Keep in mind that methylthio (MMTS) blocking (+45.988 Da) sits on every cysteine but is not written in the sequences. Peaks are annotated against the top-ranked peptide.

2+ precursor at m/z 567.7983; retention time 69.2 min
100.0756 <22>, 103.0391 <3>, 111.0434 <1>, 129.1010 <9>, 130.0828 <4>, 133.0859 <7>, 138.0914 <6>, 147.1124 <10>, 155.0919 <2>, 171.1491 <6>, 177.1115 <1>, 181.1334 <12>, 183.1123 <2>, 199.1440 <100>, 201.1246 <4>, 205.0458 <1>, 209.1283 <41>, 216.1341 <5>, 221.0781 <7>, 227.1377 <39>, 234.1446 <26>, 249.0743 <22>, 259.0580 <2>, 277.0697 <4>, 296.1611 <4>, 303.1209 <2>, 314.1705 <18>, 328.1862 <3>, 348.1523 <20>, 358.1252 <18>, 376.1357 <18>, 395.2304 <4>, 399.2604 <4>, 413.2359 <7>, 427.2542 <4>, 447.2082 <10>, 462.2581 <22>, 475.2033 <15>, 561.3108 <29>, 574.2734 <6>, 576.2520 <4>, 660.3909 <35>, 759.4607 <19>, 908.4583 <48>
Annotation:
ion	m/z
y1-H2O+	129.1010
y1+	147.1124
IS-H2O internal	183.1123
a2+	199.1440
IS internal	201.1246
b2-H2O+	209.1283
y2-H2O+	216.1341
CV-CO internal	221.0781
b2+	227.1377
y2+	234.1446
CV internal	249.0743
VVD internal	314.1705
VDI internal	328.1862
b3-H2O+	358.1252
b3+	376.1357
VVVD internal	413.2359
VVDI internal	427.2542
a4+	447.2082
y4+	462.2581
b4+	475.2033
b5+	574.2734
y6+	660.3909
y7+	759.4607
y8+	908.4583
Assignment: (+26)-VTCVVVDISK
Posterior probability: 85%
Modifications: an acetaldehyde adduct on the N-terminus
Monoisotopic mass: 1133.5825 Da
Explained intensity: 78%
Bonds covered: 7 of 9
Measured neutral mass: 1133.582 Da
Order not fixed by the main ion series: V1-T2, D7-I8

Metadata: The sample comes from Arabidopsis thaliana. The sample: extract: anti-GFP immunoprecipitation. Proteolytic enzyme: trypsin. Spectrometer: Orbitrap Exploris 480.